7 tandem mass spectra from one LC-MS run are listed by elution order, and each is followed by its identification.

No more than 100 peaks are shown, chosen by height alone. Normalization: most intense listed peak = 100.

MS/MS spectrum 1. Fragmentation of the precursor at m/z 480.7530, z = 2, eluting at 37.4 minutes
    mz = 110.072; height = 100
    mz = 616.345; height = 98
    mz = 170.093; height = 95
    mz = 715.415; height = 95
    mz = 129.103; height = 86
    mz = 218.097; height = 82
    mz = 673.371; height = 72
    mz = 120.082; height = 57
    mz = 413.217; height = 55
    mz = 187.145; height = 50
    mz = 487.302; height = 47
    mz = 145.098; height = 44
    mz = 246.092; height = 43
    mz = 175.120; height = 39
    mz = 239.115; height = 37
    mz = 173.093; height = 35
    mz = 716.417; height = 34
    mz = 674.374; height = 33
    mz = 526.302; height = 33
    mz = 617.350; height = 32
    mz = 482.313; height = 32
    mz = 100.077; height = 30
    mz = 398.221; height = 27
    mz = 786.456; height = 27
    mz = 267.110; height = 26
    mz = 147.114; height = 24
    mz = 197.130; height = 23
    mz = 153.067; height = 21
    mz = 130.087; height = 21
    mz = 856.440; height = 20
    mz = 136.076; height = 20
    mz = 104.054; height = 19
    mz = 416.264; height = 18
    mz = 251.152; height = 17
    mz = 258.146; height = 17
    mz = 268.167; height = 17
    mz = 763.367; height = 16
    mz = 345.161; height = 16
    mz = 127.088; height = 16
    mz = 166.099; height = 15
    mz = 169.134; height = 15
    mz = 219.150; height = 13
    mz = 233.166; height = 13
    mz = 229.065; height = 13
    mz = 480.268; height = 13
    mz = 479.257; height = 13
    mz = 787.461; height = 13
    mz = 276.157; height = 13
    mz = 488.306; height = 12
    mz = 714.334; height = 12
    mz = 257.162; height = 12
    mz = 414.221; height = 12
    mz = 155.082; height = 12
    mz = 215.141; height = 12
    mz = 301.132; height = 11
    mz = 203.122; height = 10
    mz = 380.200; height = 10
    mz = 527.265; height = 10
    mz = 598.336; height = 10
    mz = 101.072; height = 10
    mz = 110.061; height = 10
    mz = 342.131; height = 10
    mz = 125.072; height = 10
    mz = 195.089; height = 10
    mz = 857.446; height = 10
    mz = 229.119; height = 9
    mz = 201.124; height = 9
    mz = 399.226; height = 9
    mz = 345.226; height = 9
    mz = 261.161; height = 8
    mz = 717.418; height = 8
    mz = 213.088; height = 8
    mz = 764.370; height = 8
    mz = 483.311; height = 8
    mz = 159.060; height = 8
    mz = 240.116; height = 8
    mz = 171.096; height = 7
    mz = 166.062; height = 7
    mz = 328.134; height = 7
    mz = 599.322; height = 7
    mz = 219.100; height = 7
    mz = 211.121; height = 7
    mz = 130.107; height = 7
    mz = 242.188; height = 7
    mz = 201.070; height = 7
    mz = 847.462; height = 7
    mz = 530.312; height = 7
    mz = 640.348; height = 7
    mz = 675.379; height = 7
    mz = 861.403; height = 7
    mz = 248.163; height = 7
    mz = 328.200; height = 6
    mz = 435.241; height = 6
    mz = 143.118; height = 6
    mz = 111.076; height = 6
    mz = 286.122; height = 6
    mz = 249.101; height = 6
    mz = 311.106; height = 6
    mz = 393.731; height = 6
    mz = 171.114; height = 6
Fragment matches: imm. M = 104.054, y1 = 175.120, a2 = 218.097, a2 13C = 219.100, b2-17 = 229.065, b2 = 246.092, y2-17 = 257.162, b3-17 = 328.134, y3-17 = 328.200, b3 = 345.161, y3 = 345.226, y4 = 416.264, y5 = 487.302, y5 13C = 488.306, y6-18 = 598.336, y6-17 = 599.322, y6 = 616.345, y6 13C = 617.350, y7 = 715.415, y7 13C = 716.417, y7 13C2 = 717.418
Interpretation: NMVEAAAVR
Conf.: 0.99
Formula: C39H69N13O13S | Share of listed intensity explained: 29%

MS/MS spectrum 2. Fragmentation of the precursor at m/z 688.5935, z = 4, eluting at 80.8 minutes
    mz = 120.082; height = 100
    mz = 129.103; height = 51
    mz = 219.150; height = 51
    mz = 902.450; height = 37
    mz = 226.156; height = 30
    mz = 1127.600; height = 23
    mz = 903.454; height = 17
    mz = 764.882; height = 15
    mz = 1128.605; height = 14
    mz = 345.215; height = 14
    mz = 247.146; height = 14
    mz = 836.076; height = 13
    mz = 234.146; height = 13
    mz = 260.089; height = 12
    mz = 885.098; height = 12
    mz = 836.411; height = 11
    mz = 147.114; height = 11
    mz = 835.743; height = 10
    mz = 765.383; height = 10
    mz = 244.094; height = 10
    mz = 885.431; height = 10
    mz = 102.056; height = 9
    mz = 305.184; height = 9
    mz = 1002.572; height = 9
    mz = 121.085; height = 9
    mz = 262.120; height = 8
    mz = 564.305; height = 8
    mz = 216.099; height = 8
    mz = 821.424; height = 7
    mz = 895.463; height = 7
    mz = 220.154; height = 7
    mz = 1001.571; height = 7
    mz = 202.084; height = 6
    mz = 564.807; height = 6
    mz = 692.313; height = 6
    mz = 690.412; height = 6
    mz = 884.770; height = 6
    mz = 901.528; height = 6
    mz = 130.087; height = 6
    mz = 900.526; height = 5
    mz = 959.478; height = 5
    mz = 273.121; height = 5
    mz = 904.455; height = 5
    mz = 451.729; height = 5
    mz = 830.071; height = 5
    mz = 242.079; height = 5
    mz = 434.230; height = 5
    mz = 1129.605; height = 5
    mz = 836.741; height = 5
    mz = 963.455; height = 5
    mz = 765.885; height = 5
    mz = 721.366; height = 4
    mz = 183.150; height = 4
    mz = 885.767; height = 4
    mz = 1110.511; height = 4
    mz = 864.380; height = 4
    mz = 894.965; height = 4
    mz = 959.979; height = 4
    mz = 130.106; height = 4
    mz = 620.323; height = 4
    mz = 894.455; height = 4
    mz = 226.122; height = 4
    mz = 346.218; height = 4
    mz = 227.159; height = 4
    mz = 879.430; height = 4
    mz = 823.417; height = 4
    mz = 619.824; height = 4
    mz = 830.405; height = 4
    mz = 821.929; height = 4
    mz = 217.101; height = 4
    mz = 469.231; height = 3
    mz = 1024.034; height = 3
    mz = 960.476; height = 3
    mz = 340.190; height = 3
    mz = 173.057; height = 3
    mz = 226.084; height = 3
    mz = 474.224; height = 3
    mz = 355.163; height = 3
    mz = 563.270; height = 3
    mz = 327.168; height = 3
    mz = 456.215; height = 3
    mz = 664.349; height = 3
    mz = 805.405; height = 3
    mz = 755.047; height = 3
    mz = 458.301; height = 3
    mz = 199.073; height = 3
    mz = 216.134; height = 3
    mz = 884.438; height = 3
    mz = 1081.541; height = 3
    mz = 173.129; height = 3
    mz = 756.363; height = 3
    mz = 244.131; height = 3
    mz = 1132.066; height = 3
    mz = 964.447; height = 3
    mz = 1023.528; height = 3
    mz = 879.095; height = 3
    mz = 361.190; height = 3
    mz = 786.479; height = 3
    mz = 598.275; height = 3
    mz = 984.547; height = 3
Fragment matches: imm. E = 102.056, imm. F = 120.082, imm. F 13C = 121.085, y1-18 = 129.103, y1-17 = 130.087, y1-18 13C = 130.106, y1 = 147.114, internal SN = 202.084, internal NE-28 = 216.099, y2-18 = 216.134, a2 = 219.150, a2 13C = 220.154, internal NE-18 = 226.084, internal PK = 226.156, internal PK 13C = 227.159, y2 = 234.146, internal NE = 244.094, internal DK = 244.131, b2 = 247.146, internal FN = 262.120, internal SNA = 273.121, y3 = 305.184, internal PIE = 340.190, b3 = 361.190, y4 = 434.230, y8^2+ = 451.729, internal PIEE = 469.231, internal ETDK = 474.224, y5 = 563.270, y10^2+ = 564.305, y10^2+ 13C = 564.807, internal PIEEE = 598.275, y11-18^2+ = 619.824, y11-18^2+ 13C = 620.323, y12^2+ = 664.349, y6 = 692.313, y13^2+ = 721.366, y14-17^2+ = 756.363, y14^2+ = 764.882, y14^2+ 13C = 765.383, y14^2+ 13C2 = 765.885, y7 = 805.405, y15^2+ = 821.424, y15^2+ 13C = 821.929, y22^3+ = 835.743, y22^3+ 13C = 836.076, y22^3+ 13C2 = 836.411, y22^3+ 13C3 = 836.741, y8-18 = 884.438, y23^3+ = 884.770, y23^3+ 13C = 885.098, y23^3+ 13C2 = 885.431, y23^3+ 13C3 = 885.767, y8 = 902.450, y8 13C = 903.454, y8 13C2 = 904.455, y17^2+ = 959.478, y17^2+ 13C = 959.979, y17^2+ 13C2 = 960.476, b8 = 963.455, y18^2+ = 1023.528, y18^2+ 13C = 1024.034, b9 = 1110.511, y10 = 1127.600, y10 13C = 1128.605, y10 13C2 = 1129.605
Interpretation: VFNETDKEFLSNAEPKPIEEEASK
Conf.: 0.99
Formula: C121H187N29O44 | Share of listed intensity explained: 81%

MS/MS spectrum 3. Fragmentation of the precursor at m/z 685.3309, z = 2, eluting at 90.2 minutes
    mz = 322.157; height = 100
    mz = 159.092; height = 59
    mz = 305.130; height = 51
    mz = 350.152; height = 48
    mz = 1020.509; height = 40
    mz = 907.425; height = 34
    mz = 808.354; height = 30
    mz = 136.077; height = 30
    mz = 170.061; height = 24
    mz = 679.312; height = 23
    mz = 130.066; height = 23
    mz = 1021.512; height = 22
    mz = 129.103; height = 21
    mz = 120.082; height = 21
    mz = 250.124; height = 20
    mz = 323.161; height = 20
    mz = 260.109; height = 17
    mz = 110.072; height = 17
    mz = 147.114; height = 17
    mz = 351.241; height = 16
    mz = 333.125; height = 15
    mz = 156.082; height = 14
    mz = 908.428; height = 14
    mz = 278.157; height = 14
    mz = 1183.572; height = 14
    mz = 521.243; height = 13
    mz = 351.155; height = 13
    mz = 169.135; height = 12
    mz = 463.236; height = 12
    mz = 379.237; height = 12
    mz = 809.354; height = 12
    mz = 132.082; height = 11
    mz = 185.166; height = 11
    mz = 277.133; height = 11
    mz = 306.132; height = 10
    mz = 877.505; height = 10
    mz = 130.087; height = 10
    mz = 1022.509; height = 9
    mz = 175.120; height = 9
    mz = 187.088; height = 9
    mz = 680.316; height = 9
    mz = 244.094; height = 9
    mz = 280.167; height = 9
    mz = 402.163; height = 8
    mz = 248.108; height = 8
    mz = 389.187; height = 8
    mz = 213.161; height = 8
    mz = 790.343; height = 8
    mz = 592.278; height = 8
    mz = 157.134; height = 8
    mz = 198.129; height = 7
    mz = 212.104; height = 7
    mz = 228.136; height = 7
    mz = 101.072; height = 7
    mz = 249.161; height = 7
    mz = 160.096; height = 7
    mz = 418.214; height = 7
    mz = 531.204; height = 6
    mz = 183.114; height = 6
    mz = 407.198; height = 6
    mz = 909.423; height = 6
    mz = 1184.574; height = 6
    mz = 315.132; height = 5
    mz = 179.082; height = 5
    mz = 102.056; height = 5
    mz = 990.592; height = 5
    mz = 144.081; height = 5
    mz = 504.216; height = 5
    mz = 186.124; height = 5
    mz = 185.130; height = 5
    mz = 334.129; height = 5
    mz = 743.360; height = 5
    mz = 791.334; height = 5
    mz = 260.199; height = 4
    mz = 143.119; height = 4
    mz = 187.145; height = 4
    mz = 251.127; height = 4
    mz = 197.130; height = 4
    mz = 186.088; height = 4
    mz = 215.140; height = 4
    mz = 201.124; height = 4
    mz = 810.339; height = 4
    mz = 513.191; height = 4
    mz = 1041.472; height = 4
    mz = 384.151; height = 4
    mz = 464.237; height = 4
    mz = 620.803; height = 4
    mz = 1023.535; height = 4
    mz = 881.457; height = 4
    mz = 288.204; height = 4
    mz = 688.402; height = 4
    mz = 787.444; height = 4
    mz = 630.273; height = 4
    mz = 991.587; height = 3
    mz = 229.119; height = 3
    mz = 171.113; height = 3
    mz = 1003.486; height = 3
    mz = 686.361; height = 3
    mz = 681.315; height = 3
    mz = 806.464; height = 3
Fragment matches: imm. E = 102.056, y1-18 = 129.103, y1-17 = 130.087, imm. Y = 136.077, y1 = 147.114, imm. W = 159.092, imm. W 13C = 160.096, internal LV-28 = 185.166, internal AN = 186.088, internal VE-28 = 201.124, internal LV = 213.161, internal VE = 229.119, internal NE = 244.094, y2 = 278.157, internal ANE = 315.132, a2 = 322.157, a2 13C = 323.161, b2 = 350.152, b2 13C = 351.155, y3-18 = 389.187, internal ESAN = 402.163, y3 = 407.198, b3 = 463.236, b3 13C = 464.237, y4-17 = 504.216, y4 = 521.243, y5 = 592.278, y6 = 679.312, y6 13C = 680.316, y6 13C2 = 681.315, y7-18 = 790.343, y7-17 = 791.334, y7 = 808.354, y7 13C = 809.354, y8 = 907.425, y8 13C = 908.428, y9-17 = 1003.486, y9 = 1020.509, y9 13C = 1021.512, y9 13C2 = 1022.509, y10 = 1183.572, y10 13C = 1184.574
Interpretation: WYLVESANEMK
Conf.: 0.99
Formula: C62H92N14O19S | Share of listed intensity explained: 58%

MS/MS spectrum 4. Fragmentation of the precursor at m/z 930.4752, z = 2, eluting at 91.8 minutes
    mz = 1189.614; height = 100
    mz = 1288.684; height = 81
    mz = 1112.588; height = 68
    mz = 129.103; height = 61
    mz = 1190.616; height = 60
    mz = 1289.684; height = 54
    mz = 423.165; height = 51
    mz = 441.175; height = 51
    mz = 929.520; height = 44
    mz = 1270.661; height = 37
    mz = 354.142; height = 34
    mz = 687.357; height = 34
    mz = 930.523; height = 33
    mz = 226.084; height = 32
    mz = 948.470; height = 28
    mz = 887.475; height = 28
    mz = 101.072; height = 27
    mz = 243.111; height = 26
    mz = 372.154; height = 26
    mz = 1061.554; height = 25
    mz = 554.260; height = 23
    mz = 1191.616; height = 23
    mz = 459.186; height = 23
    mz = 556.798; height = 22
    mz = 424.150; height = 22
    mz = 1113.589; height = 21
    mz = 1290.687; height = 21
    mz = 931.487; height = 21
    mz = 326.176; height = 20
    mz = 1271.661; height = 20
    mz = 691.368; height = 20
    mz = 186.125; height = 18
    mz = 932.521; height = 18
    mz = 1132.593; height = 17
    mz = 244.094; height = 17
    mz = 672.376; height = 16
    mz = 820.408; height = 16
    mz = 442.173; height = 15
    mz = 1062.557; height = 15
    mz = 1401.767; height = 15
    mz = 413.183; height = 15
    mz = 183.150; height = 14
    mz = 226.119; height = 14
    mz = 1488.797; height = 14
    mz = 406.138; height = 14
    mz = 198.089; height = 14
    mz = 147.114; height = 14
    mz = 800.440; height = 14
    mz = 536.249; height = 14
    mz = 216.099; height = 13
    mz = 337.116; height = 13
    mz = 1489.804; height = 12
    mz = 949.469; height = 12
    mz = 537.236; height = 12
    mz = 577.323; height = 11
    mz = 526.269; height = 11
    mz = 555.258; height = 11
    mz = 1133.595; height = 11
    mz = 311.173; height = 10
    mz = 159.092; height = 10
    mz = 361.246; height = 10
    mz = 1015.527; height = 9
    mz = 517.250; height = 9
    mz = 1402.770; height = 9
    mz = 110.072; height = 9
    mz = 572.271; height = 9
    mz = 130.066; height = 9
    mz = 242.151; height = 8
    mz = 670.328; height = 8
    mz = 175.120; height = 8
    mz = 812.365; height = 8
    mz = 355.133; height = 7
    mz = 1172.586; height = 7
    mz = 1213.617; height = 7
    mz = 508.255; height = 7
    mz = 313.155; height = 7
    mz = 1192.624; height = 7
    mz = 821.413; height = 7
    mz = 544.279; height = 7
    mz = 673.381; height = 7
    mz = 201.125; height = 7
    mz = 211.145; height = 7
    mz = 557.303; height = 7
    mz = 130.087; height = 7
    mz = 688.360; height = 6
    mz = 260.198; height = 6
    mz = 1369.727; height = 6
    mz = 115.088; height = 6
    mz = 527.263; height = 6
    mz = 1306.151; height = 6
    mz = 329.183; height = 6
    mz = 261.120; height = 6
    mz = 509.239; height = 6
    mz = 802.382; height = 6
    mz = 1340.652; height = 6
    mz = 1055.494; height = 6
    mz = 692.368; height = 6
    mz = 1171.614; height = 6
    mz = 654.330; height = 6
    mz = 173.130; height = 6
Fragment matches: imm. Q = 101.072, y1-18 = 129.103, y1-17 = 130.087, y1 = 147.114, internal SI-28 = 173.130, internal SI = 201.125, a2 = 216.099, b2-18 = 226.084, internal IQ = 242.151, internal NQ = 243.111, b2 = 244.094, y2 = 260.198, internal QSI-18 = 311.173, internal QSI = 329.183, b3-18 = 354.142, y3 = 361.246, b3 = 372.154, b4-18 = 441.175, b4 = 459.186, a5 = 544.279, b5-18 = 554.260, b5-18 13C = 555.258, b5 = 572.271, y5 = 577.323, y6 = 691.368, y6 13C = 692.368, y7 = 820.408, y7 13C = 821.413, y8 = 948.470, y8 13C = 949.469, y9 = 1061.554, y9 13C = 1062.557, y10 = 1132.593, y10 13C = 1133.595, y11-17 = 1172.586, y11 = 1189.614, y11 13C = 1190.616, y11 13C2 = 1191.616, y11 13C3 = 1192.624, y12-18 = 1270.661, y12-18 13C = 1271.661, y12 = 1288.684, y12 13C = 1289.684, y12 13C2 = 1290.687, y13 = 1401.767, y13 13C = 1402.770, y14 = 1488.797, y14 13C = 1489.804
Interpretation: ENQSIVGAIQENSETLK
Conf.: 0.99
Formula: C77H130N22O31 | Share of listed intensity explained: 58%

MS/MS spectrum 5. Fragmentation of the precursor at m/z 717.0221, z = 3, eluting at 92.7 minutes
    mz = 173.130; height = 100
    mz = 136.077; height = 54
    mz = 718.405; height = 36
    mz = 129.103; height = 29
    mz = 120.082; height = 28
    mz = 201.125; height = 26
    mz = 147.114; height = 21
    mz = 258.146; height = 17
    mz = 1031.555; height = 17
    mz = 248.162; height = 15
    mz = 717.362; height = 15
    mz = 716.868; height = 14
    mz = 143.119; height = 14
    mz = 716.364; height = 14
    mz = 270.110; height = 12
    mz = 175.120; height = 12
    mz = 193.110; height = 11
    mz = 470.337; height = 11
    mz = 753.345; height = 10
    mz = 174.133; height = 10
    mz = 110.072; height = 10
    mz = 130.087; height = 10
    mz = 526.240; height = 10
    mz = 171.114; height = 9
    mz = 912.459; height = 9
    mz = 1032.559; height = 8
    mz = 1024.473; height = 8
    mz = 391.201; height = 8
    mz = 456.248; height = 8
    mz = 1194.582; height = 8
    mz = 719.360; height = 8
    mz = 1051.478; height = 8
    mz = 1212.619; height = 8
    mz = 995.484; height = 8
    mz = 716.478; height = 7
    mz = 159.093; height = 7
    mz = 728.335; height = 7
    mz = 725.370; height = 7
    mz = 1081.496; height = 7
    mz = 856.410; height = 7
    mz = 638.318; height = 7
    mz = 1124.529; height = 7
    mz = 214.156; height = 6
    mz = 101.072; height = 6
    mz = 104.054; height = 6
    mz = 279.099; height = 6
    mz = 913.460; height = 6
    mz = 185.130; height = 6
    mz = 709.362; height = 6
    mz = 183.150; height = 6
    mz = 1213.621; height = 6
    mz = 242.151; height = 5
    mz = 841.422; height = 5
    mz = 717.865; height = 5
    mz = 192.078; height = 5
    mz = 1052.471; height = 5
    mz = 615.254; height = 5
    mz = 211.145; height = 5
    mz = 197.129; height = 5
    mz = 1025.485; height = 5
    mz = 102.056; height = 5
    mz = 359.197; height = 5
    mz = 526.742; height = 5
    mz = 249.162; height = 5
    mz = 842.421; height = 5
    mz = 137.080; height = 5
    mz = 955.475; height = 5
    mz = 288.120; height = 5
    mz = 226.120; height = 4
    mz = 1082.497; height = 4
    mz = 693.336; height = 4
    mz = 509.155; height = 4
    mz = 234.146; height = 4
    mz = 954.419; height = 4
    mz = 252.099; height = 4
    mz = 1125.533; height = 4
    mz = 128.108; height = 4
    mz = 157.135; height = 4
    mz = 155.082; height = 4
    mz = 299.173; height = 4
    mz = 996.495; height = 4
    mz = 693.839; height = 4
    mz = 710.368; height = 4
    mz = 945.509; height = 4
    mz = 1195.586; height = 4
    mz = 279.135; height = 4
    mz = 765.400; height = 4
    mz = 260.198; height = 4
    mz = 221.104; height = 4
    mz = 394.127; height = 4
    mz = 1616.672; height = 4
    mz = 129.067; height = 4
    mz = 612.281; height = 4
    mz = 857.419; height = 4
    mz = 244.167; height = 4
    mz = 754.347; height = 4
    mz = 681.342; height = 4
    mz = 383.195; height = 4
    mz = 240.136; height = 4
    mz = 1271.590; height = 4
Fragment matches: imm. Q = 101.072, imm. E = 102.056, imm. M = 104.054, imm. H = 110.072, imm. F = 120.082, y1-18 = 129.103, y1-17 = 130.087, y1 = 147.114, b2-18 = 197.129, b5 = 612.281, y12-18^2+ = 638.318, b6 = 725.370, b7 = 856.410, b7 13C = 857.419, b8 = 955.475, y9 = 1024.473, y9 13C = 1025.485, y10 = 1081.496, y10 13C = 1082.497, y11 = 1194.582, y11 13C = 1195.586
Interpretation: LTHEMIMVLGGNDQTQSFK
Conf.: 0.99
Formula: C92H149N25O30S2 | Share of listed intensity explained: 21%

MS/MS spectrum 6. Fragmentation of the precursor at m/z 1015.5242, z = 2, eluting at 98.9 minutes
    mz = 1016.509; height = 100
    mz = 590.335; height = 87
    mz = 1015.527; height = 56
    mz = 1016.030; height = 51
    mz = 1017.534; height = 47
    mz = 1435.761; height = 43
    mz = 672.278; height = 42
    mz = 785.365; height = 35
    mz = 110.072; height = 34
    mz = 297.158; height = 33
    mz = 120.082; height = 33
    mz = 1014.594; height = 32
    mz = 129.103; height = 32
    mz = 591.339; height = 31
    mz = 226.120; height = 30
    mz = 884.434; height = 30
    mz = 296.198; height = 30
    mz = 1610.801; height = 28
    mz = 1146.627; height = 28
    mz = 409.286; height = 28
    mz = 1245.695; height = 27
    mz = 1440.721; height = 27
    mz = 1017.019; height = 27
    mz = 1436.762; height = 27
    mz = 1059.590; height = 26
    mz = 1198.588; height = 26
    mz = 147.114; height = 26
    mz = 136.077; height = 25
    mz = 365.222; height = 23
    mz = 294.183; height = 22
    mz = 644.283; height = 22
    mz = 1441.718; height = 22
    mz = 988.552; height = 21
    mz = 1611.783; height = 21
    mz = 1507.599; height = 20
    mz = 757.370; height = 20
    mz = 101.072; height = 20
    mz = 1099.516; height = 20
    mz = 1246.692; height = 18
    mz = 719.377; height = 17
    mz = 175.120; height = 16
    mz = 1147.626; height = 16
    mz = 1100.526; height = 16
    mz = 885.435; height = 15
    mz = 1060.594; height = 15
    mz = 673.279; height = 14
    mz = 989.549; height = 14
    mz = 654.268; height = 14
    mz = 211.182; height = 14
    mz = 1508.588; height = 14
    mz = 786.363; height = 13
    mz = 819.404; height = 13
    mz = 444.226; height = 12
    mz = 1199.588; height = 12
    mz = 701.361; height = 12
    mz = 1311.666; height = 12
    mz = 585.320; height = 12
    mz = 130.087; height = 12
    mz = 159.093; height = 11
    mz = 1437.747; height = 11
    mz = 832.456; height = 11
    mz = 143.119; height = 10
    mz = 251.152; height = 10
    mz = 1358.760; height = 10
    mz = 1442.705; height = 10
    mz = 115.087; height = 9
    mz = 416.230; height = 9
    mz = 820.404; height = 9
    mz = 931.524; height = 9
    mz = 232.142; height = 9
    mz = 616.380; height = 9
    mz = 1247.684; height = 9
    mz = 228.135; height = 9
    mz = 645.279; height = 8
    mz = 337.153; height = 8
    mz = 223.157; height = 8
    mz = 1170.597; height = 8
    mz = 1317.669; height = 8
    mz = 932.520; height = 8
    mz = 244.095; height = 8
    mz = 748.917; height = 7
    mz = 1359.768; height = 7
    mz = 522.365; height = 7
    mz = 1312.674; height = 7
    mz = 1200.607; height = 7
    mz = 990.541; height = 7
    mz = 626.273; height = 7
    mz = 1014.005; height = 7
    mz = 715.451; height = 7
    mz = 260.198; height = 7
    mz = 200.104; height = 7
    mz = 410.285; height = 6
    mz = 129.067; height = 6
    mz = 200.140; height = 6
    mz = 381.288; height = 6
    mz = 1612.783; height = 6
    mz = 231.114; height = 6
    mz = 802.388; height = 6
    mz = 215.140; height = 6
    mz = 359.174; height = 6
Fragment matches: a2 = 101.072, imm. H = 110.072, imm. F = 120.082, b2 = 129.067, y1-18 = 129.103, y1-17 = 130.087, y1 = 147.114, internal QA = 200.104, internal HI-28 = 223.157, internal PQ = 226.120, internal GAV = 228.135, b3 = 244.095, internal HI = 251.152, y2 = 294.183, internal PQA = 297.158, y3 = 365.222, internal PQAF = 444.226, y5 = 590.335, y5 13C = 591.339, a7 = 644.283, b7-18 = 654.268, b7 = 672.278, b7 13C = 673.279, y6-18 = 701.361, y6 = 719.377, a8 = 757.370, b8 = 785.365, b8 13C = 786.363, y7 = 832.456, b9 = 884.434, b9 13C = 885.435, y8 = 931.524, y8 13C = 932.520, p^2+ = 1015.527, p^2+ 13C = 1016.030, y10 = 1059.590, y10 13C = 1060.594, b12 = 1099.516, b12 13C = 1100.526, y11 = 1146.627, y11 13C = 1147.626, a13 = 1170.597, b13 = 1198.588, b13 13C = 1199.588, y12 = 1245.695, y12 13C = 1246.692, y12 13C2 = 1247.684, b14 = 1311.666, b14 13C = 1312.674, y13 = 1358.760, y13 13C = 1359.768, b15 = 1440.721, b15 13C = 1441.718
Interpretation: AGDFGSHIVSGAVIEPQAFK
Conf.: 0.99
Formula: C92H140N24O28 | Share of listed intensity explained: 60%

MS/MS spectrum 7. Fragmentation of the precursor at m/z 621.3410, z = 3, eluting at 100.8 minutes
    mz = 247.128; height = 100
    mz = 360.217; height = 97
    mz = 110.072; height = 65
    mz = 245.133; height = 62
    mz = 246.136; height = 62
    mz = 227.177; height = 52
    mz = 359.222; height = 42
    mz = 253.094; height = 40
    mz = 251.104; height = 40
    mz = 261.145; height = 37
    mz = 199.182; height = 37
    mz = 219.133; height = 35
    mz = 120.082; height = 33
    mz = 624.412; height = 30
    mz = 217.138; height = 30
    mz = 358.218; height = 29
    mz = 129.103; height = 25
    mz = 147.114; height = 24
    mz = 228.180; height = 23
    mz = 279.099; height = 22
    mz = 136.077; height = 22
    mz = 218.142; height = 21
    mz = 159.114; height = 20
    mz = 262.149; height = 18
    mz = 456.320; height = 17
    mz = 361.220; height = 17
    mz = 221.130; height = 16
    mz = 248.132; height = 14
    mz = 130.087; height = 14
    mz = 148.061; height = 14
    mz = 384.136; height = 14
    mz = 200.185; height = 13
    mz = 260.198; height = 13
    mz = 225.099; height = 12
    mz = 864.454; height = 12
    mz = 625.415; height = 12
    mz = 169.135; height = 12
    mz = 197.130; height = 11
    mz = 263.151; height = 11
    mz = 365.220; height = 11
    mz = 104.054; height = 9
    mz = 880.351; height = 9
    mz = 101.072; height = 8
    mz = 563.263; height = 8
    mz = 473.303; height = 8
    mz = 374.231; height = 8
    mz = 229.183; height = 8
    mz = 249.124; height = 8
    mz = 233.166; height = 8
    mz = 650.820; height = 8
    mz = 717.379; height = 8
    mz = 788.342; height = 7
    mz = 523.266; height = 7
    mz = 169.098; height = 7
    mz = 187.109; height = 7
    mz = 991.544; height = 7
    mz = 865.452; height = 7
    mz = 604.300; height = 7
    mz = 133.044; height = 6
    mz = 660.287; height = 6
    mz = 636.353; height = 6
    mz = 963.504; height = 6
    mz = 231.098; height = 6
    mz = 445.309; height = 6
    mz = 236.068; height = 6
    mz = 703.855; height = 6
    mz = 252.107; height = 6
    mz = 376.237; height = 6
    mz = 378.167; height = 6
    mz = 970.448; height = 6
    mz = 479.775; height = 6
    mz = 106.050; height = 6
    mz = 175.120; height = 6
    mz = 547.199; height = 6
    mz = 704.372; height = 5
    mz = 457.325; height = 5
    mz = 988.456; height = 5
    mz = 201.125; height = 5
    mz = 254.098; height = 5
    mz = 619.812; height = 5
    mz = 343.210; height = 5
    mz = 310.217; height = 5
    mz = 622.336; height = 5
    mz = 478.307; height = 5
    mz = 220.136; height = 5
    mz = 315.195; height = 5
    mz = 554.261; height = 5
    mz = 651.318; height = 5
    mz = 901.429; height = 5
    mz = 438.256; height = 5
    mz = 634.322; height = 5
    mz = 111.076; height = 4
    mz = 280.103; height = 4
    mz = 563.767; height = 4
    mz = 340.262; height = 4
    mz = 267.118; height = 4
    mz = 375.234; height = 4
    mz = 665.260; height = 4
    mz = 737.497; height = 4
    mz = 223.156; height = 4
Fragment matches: imm. Q = 101.072, imm. M = 104.054, imm. H = 110.072, imm. H 13C = 111.076, y1-18 = 129.103, y1-17 = 130.087, imm. Y = 136.077, y1 = 147.114, a2 = 225.099, b2 = 253.094, b2 13C = 254.098, y2 = 260.198, internal PVL = 310.217, internal PAPV = 365.220, b3 = 384.136, y4 = 456.320, y4 13C = 457.325, internal PAPVL = 478.307, b4 = 547.199, b9-18^2+ = 554.261, b9^2+ = 563.263, b9^2+ 13C = 563.767, y6 = 624.412, y6 13C = 625.415, b5 = 660.287, b12^2+ = 703.855, y7 = 737.497, b6 = 788.342, b7 = 901.429, b8-18 = 970.448, b8 = 988.456
Interpretation: DHMYLQLSHIPAPVLK
Conf.: 0.99
Formula: C86H136N22O22S | Share of listed intensity explained: 26%
Probable second peptide in the scan: DYVFINVEDK, 2+, precursor 621.31. Ions: b2 = 279.099, b3 = 378.167, y5 = 604.300, y6 = 717.379, y7 = 864.454

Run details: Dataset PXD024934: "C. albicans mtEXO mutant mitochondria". The sample is from Candida albicans. Isolated mitochondria; filter-aided sample preparation with trypsin digestion on 30 kDa spin filters; LC-MS/MS on an LTQ Orbitrap Elite. Experimental condition: material: isolated mitochondria; extract: FASP trypsin digest. Enzyme used for proteolysis: trypsin. The fragmentation method was HCD, and the measurements were made on LTQ Orbitrap Elite.